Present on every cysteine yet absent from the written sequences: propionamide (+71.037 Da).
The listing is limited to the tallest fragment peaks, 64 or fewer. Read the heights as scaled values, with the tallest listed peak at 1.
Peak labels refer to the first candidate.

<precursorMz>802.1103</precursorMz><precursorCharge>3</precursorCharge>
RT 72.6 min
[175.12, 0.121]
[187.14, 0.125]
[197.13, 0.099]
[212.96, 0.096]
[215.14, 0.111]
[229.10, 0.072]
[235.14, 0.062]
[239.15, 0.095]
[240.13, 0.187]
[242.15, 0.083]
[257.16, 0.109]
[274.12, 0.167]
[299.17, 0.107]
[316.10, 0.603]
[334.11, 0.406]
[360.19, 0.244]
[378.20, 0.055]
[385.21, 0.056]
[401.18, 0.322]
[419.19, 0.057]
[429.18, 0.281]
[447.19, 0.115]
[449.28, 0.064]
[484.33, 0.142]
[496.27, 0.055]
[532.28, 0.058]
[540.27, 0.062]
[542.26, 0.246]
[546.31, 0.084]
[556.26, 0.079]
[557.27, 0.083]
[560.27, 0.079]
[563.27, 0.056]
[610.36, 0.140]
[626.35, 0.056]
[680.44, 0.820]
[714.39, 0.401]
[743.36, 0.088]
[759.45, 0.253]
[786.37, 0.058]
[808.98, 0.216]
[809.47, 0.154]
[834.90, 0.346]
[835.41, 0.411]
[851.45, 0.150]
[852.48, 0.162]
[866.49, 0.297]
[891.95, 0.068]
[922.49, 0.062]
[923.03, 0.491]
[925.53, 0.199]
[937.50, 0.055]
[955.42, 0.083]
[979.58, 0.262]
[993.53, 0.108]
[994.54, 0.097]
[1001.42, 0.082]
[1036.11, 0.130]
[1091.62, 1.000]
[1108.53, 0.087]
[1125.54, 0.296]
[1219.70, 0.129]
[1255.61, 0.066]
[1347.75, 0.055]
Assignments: {"175.12": "y1", "484.33": "y4", "680.44": "y6", "852.48": "y8", "1091.62": "y11", "546.31": "y11(2+)", "1219.70": "y12", "610.36": "y12(2+)", "1347.75": "y13", "759.45": "y15(2+)", "808.98": "y16(2+)", "866.49": "y17(2+)", "923.03": "y18(2+)", "979.58": "y19(2+)", "1036.11": "y20(2+)", "334.11": "b3", "447.19": "b4", "560.27": "b5", "257.16": "y2-NH3", "316.10": "b3-H2O", "429.18": "b4-H2O", "496.27": "b5-CH4SO", "542.26": "b5-H2O", "532.28": "a5", "197.13": "PV internal", "240.13": "PAA internal", "242.15": "LQ internal", "299.17": "GLQ internal", "385.21": "LDVG internal"}
Top hit: EGM(ox)ILLDVGLQKPAAGDPVPLVR
Conf.: about even, 50%
Runners-up: EGM(ox)ILLDVGLQKPAAGDPVPIVR [about even, 50%]
These differ only by I and L, which have the same mass.

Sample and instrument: Species of origin: Bos taurus. Sample details: strain: German Holstein; material: kidney cortex and medulla; medium: total mixed ration, 15% crude protein. The digest was prepared with trypsin. The experiment used Q Exactive HF as its mass spectrometer.